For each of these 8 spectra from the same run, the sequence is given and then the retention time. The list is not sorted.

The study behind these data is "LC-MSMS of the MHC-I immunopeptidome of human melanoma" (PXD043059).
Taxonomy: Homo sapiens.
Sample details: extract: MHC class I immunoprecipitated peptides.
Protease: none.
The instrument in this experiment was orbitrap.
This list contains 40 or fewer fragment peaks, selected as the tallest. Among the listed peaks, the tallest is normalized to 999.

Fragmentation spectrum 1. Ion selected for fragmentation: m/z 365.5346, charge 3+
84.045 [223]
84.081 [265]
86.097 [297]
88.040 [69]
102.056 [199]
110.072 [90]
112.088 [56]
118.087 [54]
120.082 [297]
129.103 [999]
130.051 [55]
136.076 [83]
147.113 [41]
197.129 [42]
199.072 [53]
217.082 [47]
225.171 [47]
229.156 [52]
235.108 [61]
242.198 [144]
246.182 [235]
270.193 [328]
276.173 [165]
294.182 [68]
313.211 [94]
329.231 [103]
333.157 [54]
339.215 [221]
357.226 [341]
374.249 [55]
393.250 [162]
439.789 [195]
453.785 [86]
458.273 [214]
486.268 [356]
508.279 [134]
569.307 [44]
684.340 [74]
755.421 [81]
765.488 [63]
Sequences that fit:
- RLSETDFKV - 99%
Ions assigned:
84.045 → immonium E-H2O
84.081 → immonium K-NH3
86.097 → immonium L/I
88.040 → immonium D
102.056 → immonium E
112.088 → immonium R-NH3
118.087 → y1
120.082 → immonium F
197.129 → y3++
199.072 → int SE-H2O
217.082 → int SE
229.156 → y2-NH3
242.198 → a2
246.182 → y2
270.193 → b2
276.173 → int FK
329.231 → a3
339.215 → b3-H2O
357.226 → b3
393.250 → y3
458.273 → a4
486.268 → b4
508.279 → y4
569.307 → b5-H2O
tR = 53.3 min

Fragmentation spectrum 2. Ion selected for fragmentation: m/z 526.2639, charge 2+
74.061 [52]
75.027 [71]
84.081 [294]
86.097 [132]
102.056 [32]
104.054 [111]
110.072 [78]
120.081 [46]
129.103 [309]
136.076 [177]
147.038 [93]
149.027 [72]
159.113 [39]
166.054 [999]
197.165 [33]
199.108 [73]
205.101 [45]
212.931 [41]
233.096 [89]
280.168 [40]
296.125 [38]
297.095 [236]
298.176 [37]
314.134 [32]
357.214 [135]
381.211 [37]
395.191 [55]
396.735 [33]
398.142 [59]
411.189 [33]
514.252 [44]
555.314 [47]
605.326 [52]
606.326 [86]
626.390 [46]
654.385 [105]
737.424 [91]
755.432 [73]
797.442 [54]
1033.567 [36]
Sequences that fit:
- KIDPTVTMM[Oxidation] - 98%
Ions assigned:
74.061 → immonium T
84.081 → immonium K-NH3
86.097 → immonium L/I
102.056 → y1-CH4SO
104.054 → immonium M
166.054 → y1
199.108 → int PT
233.096 → y2-CH4SO
280.168 → int PTV-H2O
296.125 → int DPT-H2O
297.095 → y2
298.176 → int PTV
314.134 → int DPT
357.214 → b3
398.142 → y3
555.314 → b5
626.390 → a6
654.385 → b6
737.424 → b7-H2O
755.432 → b7
tR = 50.2 min

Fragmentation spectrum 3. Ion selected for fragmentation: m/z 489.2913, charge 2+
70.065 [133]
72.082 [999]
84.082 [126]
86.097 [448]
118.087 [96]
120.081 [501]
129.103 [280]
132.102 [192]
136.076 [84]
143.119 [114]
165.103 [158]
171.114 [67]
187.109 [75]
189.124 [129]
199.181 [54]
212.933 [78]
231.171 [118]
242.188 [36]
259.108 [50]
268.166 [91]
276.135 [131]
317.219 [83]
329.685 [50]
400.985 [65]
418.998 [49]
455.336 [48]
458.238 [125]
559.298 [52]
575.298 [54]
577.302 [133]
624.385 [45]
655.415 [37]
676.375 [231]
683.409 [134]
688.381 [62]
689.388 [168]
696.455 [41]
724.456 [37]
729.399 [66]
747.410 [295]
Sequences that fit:
- KM[Oxidation]LSTVAVL - 99%
Ions assigned:
72.082 → immonium V
84.082 → immonium K-NH3
86.097 → immonium L/I
132.102 → y1
143.119 → int VA-CO
171.114 → int VA
231.171 → y2
259.108 → b2-NH3
276.135 → b2
329.685 → b6-H2O++
559.298 → b5-H2O
577.302 → b5
676.375 → b6
683.409 → b7-CH4SO
729.399 → b7-H2O
747.410 → b7
tR = 63.5 min

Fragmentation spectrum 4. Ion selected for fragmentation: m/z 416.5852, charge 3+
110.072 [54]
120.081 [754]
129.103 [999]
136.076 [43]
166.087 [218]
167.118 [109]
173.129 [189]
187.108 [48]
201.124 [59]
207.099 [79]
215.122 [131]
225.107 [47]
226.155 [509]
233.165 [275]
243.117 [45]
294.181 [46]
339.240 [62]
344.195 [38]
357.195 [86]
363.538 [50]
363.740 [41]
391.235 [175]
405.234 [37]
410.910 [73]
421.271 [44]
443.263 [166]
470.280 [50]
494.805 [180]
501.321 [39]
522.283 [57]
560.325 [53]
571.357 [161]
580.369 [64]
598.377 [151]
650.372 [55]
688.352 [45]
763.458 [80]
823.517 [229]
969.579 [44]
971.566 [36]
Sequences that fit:
- KMPKIKMPKF - 99%
Ions assigned:
120.081 → immonium F
166.087 → y1
243.117 → b2-NH3
294.181 → y2
339.240 → int PKI
357.195 → b3
363.740 → b6++
391.235 → y3
410.910 → precursor-NH3+++
470.280 → int MPKI
494.805 → y8++
501.321 → int KIKM
522.283 → y4
560.325 → y9++
580.369 → b5-H2O
598.377 → b5
650.372 → y5
763.458 → y6
971.566 → y8-NH3
tR = 56.9 min

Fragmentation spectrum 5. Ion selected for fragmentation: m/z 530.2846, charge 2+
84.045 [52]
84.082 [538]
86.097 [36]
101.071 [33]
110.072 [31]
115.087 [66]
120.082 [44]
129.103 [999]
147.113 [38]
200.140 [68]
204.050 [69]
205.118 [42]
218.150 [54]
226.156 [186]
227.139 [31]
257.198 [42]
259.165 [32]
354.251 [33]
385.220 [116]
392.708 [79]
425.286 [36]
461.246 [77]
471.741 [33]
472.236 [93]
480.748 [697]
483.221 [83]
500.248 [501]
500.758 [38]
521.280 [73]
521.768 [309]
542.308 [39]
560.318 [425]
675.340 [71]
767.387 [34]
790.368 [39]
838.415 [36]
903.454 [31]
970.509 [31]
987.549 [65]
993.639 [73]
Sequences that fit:
- RLDDQRASV - 99%
Ions assigned:
84.045 → immonium Q-NH3
86.097 → immonium L/I
101.071 → immonium Q
205.118 → y2
385.220 → b3
392.708 → b6++
471.741 → b8++
483.221 → b4-NH3
500.248 → b4
521.280 → precursor-H2O++
521.768 → precursor-NH3++
542.308 → y5-H2O
560.318 → y5
675.340 → y6
767.387 → b6-NH3
790.368 → y7
838.415 → b7-NH3
903.454 → y8
tR = 29.8 min

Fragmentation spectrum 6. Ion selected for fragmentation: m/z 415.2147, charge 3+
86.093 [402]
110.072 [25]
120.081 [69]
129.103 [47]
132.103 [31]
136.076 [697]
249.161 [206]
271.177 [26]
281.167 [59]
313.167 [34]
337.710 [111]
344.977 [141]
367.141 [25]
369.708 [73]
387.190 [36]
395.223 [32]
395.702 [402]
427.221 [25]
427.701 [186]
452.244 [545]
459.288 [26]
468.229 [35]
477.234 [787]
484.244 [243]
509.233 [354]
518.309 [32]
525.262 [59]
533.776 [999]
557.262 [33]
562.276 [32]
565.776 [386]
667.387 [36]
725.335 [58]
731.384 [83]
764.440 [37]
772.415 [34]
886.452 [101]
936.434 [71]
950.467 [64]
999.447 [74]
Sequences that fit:
- LYNDRM[Oxidation]FRI - 99%
Ions assigned:
120.081 → immonium F
132.103 → y1
136.076 → immonium Y
249.161 → a2
271.177 → y2-NH3
337.710 → y5-CH4SO++
369.708 → y5++
395.223 → y6-CH4SO++
427.221 → y6++
452.244 → y7-CH4SO++
484.244 → y7++
518.309 → y4-CH4SO
533.776 → y8-CH4SO++
557.262 → y8-NH3++
565.776 → y8++
tR = 58.5 min

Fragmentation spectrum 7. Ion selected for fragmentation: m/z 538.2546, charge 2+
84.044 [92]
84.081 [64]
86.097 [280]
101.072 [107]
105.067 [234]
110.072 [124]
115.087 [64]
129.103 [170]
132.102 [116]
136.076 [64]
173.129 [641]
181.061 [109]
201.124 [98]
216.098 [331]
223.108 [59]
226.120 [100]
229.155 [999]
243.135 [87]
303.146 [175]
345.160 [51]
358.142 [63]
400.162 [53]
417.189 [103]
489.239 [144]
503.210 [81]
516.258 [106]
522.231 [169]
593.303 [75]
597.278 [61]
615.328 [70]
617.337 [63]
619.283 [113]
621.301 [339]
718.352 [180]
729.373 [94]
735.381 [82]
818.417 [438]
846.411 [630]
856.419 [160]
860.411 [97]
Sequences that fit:
- SQMNVVNHF - 99%
Ions assigned:
84.044 → immonium Q-NH3
101.072 → immonium Q
110.072 → immonium H
216.098 → b2
303.146 → y2
400.162 → y3-NH3
417.189 → y3
516.258 → y4
615.328 → y5
729.373 → y6
860.411 → y7
tR = 56.9 min

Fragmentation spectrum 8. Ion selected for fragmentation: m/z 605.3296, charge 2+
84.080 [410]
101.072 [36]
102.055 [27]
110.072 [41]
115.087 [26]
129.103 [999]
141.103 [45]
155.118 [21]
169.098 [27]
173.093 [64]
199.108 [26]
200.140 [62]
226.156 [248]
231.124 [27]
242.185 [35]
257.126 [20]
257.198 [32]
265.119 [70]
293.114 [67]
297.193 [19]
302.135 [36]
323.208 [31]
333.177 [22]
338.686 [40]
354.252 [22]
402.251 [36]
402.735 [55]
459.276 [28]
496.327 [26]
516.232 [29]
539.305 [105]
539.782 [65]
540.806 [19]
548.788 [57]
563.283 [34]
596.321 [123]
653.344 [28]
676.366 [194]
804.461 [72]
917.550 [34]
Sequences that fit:
- EYLKHHNRI - 99%
Ions assigned:
84.080 → immonium K-NH3
102.055 → a1
110.072 → immonium H
265.119 → a2
293.114 → b2
338.686 → y5++
402.251 → y3
402.735 → y6++
459.276 → y7++
539.305 → y4
539.782 → b8++
540.806 → y8++
596.321 → precursor-H2O++
653.344 → b5-H2O
676.366 → y5
804.461 → y6
917.550 → y7
tR = 22.9 min